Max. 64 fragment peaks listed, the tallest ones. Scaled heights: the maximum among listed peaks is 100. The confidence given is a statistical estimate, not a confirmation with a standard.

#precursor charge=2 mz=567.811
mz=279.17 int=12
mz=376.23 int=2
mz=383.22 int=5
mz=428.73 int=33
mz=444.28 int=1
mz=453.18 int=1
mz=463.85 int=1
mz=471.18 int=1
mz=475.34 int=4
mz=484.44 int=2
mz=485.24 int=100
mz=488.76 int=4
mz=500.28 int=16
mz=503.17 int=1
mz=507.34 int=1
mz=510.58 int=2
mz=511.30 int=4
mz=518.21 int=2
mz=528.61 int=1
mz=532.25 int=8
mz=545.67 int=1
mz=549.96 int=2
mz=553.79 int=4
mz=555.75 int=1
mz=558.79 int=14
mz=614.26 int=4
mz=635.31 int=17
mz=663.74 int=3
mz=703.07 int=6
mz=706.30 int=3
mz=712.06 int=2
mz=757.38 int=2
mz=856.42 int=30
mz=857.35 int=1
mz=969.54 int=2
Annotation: 279.17 -> y_2; 635.31 -> y_5; 706.30 -> y_6; 500.28 -> b_3; 757.38 -> b_5; 856.42 -> b_6; 969.54 -> b_7; 558.79 -> precursor-H2O^2+; 857.35 -> b_6 isotope
Sequence: [TMT6plex]-QAAPC[Carbamidomethyl]VLF
Chance of being right: 99%
Elemental formula: C49[13C]4H84N11[15N]O13S
Calculated monoisotopic mass: 1133.6106 Da
Protein match: Transitional endoplasmic reticulum ATPase (Vcp, P46462)
Residues: 568-575
Taxon: Rattus norvegicus
Measured neutral mass: 1133.607 Da
Peptide ends: one end was not made by the enzyme

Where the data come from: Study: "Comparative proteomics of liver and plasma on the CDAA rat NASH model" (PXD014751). Sample from Rattus norvegicus. Proteins were cut into peptides with trypsin. MS2 spectra: CID, acquired on Orbitrap Fusion Lumos. Fragment masses are of low resolution, good to about 0.5 m/z.